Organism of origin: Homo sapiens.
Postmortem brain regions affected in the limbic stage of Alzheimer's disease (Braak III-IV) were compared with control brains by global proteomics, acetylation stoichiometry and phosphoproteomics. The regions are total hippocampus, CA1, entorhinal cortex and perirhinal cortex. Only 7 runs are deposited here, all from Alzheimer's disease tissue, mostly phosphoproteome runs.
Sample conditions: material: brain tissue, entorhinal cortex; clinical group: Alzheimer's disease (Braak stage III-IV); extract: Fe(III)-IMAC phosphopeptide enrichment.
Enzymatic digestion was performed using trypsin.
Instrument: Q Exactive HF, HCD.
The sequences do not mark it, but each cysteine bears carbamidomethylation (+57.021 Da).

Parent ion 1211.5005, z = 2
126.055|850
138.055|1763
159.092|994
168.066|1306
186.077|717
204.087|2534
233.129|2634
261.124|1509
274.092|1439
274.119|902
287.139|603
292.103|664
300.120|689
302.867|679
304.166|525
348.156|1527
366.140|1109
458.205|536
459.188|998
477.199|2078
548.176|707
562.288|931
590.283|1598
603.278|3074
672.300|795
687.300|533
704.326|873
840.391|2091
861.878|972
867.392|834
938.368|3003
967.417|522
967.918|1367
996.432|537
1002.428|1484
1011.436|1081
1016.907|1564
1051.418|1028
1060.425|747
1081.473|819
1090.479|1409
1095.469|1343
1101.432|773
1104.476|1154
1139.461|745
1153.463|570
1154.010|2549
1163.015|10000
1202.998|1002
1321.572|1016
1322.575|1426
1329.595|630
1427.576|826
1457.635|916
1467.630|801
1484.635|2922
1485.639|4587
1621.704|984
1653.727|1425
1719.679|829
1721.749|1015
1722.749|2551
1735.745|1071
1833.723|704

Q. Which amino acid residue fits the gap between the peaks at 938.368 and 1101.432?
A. Peak-to-peak difference 163.064; matches tyrosine (Y), residue mass 163.063.

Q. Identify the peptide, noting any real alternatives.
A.
  PYSELNYETSHYPAS[+79.9663]PDSWV [confident, 99%]

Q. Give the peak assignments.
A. 159.092: imm(W), 233.129: a2, 261.124: b2, 300.120: PDS internal, 304.166: y2, 348.156: b3, 459.188: b4-H2O, 477.199: b4, 548.176: PAS[+79.9663]PD internal, 562.288: a5, 590.283: b5, 603.278: y5, 672.300: y6-H3PO4, 687.300: b6-NH3, 704.326: b6, 840.391: y8-H3PO4, 867.392: b7, 938.368: y8, 967.417: b17-H3PO4²⁺, 996.432: b8, 1101.432: y9, 1202.998: prec-NH3²⁺, 1321.572: b11, 1322.575: b11 M+1, 1457.635: y13-H3PO4, 1484.635: b12, 1485.639: b12 M+1, 1721.749: b15-H3PO4

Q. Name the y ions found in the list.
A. y2, y5, y8 and y9.

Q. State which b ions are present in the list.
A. b2, b3, b4, b5, b6, b7, b8, b11 and b12.

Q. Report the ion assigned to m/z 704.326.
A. m/z: 704.326 | Ion: b6 | Description: the first 6 residues (PYSELN), charge 1+